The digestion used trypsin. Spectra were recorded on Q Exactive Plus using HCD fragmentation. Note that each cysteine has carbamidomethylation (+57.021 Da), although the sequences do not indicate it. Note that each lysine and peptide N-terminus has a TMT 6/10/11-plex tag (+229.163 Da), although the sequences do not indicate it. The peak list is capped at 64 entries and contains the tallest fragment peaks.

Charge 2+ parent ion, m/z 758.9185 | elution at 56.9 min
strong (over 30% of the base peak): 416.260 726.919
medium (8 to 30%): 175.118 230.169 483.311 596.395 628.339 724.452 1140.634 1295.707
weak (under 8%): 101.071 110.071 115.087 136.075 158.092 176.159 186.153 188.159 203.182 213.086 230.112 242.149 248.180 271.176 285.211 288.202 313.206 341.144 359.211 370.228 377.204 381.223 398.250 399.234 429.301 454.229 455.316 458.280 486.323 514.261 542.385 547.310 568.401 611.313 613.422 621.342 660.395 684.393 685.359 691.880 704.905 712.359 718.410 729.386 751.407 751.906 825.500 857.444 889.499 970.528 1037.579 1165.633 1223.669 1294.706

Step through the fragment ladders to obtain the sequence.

The precursor at m/z 758.9185, charge 2+, has a neutral mass of 1515.822 Da.

y ladder as read from the C-terminus, with water plus a proton (19.018) as the base:
y1 175.118: +156.100 = R
y2 288.202: +113.084 = L/I
y3 416.260: +128.058 = Q
y5 628.339: +212.079 = a gap consistent with D + P
y6 729.386: +101.047 = T
y7 857.444: +128.058 = Q
y8 970.528: +113.084 = L/I
y10 1140.634: +170.106 = a gap consistent with A + V, or G + L/I
From the final y ion to the whole peptide (MH+): 376.20 = M(+15.99) with the terminal +229.16

We read the b series from the N-terminus, starting from a proton (1.007):
b1 377.204: +376.197 = M(+15.99) with the terminal +229.16
b3 547.310: +170.106 = a gap consistent with A + V, or G + L/I
b4 660.395: +113.085 = L/I
b6 889.499: +229.104 = a gap consistent with Q + T

Together the steps give M(ox)(170.106 Da)LQT(212.079 Da)QLR, with each open stretch written as its mass. Read L as L or I.

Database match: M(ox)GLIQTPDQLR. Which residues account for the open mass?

170.106 = GL (calculated 170.106)
212.079 = PD (calculated 212.080)
Calculated mass 1515.828 Da; observed 1515.822 Da.

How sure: 0.99
Peak labels:
726.92 precursor-CH4SO^2
416.26 y3
230.17 cleaved tag
175.12 y1
483.31 b3-CH4SO
596.40 b4-CH4SO
1140.63 y10
724.45 b5-CH4SO
628.34 y5
825.50 b6-CH4SO
1037.58 b8-CH4SO
341.14 int PDQ
370.23 b2-CH4SO
970.53 y8
158.09 y1-NH3
611.31 y5-NH3
857.44 y7
547.31 b3
377.20 b1
660.40 b4
729.39 y6
712.36 y6-NH3
288.20 y2
101.07 immonium Q
398.25 y3-H2O
271.18 y2-NH3
454.23 int PDQL
1165.63 b9-CH4SO
889.50 b6
399.23 y3-NH3
514.26 y4-NH3